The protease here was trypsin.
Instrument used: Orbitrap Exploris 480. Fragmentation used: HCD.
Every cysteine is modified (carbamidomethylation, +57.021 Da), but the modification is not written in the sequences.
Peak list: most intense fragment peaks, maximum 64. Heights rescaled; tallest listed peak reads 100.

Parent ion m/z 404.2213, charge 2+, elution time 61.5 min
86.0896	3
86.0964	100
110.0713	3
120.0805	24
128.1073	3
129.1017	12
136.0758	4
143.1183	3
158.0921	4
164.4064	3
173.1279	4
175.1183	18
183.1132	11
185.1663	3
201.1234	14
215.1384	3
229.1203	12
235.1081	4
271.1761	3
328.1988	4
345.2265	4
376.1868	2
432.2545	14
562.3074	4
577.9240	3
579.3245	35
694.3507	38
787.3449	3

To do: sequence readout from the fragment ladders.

For the precursor at m/z 404.2213 in charge state 2+, the neutral mass is 806.428 Da.

Start at 19.018 (water plus a proton) and follow the y series from the C-terminus:
y1 175.1183: +156.1005 = R
y3 345.2265: +170.1082 = maybe A + V, or G + L/I; order not shown
y4 432.2545: +87.0280 = S
y5 579.3245: +147.0700 = F
y6 694.3507: +115.0262 = D
Step from the final y ion to the whole peptide (MH+): 113.08 = L/I

Series: b; read from: N-terminus; start: a proton (1.007):
b2 229.1203: +228.1130 = maybe D + L/I, or E + V, or M + P; order not shown
b3 376.1868: +147.0665 = F

The steps fix LDFS[170.1082]R, where a mass stands for residues that they leave open. Each L may be isoleucine.

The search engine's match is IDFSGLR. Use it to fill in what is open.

GL weighs 170.106, for the gap of 170.1082.
The whole peptide comes to 806.429 Da, against 806.428 measured.

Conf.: 99%
Matched peaks:
ion	m/z
y1	175.12
y3	345.23
y4	432.25
y5	579.32
y6	694.35
b2	229.12
b3	376.19
y1-NH3	158.09
y2-NH3	271.18
y3-NH3	328.20
y5-NH3	562.31
a2	201.12
FS internal	235.11
Imm-L/I	86.10
Imm-F	120.08